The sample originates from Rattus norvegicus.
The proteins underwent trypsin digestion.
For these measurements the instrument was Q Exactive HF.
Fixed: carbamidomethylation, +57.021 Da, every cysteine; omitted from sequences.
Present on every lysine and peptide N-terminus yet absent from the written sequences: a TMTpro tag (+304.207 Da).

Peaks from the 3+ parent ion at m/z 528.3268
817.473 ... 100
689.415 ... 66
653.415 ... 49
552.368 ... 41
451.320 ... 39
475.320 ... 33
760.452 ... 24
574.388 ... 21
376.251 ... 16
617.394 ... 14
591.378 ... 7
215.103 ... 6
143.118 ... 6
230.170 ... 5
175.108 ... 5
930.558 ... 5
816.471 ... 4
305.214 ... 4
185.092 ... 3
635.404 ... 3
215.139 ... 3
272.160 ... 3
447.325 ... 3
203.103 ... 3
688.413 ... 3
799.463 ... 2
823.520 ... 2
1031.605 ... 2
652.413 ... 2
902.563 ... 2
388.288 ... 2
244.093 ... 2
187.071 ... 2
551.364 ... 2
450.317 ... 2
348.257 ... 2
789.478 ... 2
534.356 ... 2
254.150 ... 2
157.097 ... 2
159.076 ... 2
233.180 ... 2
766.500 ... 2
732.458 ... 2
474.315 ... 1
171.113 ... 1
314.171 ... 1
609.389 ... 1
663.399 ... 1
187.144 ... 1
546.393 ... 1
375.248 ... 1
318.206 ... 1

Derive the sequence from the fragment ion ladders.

From precursor m/z 528.3268 and charge 3+, the neutral mass comes to 1581.959 Da.

y series, read from the C-terminus, beginning at water plus a proton (19.018):
y1 451.320: +432.302 = K(+304.21)
y2 552.368: +101.048 = T
y3 653.415: +101.047 = T
y4 766.500: +113.085 = L/I
y5 823.520: +57.020 = G
From: last y ion; to: whole peptide (MH+); difference: 759.45 = an unread stretch

b series, N-terminal residue first, counted from a proton (1.007):
b1 376.251: +375.244 = A with the terminal +304.21
b2 475.320: +99.069 = V
b3 574.388: +99.068 = V
b4 689.415: +115.027 = D
b5 760.452: +71.037 = A
b6 817.473: +57.021 = G
b7 930.558: +113.085 = L/I
b8 1031.605: +101.047 = T
Remainder from the last b ion to MH+ minus water: 533.35 = a gap, perhaps K(+304.21) + T

Spectrum assigned to AVVDAGITTK (calc. 1581.959 Da). Caveat: nothing in these steps tells L from I.

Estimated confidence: 99%
Annotation: 143.118 -> GI-CO internal | 159.076 -> DA-CO internal | 171.113 -> GI internal | 175.108 -> TT-CO internal | 185.092 -> TT-H2O internal | 187.071 -> DA internal | 187.144 -> IT-CO internal | 203.103 -> TT internal | 215.103 -> VD internal | 215.139 -> IT internal | 244.093 -> DAG internal | 254.150 -> GIT-H2O internal | 272.160 -> GIT internal | 305.214 -> intact tag | 314.171 -> VVD internal | 318.206 -> y3-H2O++ | 348.257 -> a1 | 376.251 -> b1 | 447.325 -> a2 | 451.320 -> y1 | 475.320 -> b2 | 534.356 -> y2-H2O | 546.393 -> a3 | 552.368 -> y2 | 574.388 -> b3 | 635.404 -> y3-H2O | 653.415 -> y3 | 689.415 -> b4 | 732.458 -> a5 | 760.452 -> b5 | 766.500 -> y4 | 789.478 -> a6 | 799.463 -> b6-H2O | 817.473 -> b6 | 823.520 -> y5 | 902.563 -> a7 | 930.558 -> b7 | 1031.605 -> b8